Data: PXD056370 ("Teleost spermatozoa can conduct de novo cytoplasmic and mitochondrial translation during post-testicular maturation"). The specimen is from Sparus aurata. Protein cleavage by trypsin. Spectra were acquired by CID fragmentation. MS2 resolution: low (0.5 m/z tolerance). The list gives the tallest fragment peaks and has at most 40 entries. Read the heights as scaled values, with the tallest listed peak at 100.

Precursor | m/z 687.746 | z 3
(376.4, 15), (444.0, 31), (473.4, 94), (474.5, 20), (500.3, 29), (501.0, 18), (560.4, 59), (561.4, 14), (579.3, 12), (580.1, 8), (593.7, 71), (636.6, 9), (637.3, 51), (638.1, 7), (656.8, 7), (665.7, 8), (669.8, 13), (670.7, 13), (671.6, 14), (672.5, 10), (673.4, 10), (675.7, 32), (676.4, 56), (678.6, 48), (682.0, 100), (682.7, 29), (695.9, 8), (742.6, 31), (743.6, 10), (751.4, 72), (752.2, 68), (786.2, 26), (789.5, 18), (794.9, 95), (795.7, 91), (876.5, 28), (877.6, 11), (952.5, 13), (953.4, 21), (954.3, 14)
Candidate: [TMT6plex]-K[TMT6plex]LGELWSTQSPK[TMT6plex]
Match probability: 0.99
Mods: a TMT 6/10/11-plex tag on the N-terminus, a TMT 6/10/11-plex tag on K1 and a TMT 6/10/11-plex tag on K12 | Theoretical neutral mass: 2060.2239 Da | Cleavages seen: 7 of 11 | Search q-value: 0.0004 | Taxon: Sparus aurata | Order taken from the database: K1-E4, T8-Q9
Fragment annotation: y1 at 376.4 | b4^2 at 444.0 | y2 at 473.4 | y2+i at 474.5 | b5^2 at 500.3 | y3 at 560.4 | y3+i at 561.4 | b6^2 at 593.7 | b7^2 at 637.3 | b8-H2O^2 at 678.6 | b9-H2O^2 at 742.6 | b9^2 at 751.4 | b10-H2O^2 at 786.2 | y5 at 789.5 | b10^2 at 794.9 | y6 at 876.5 | y6+i at 877.6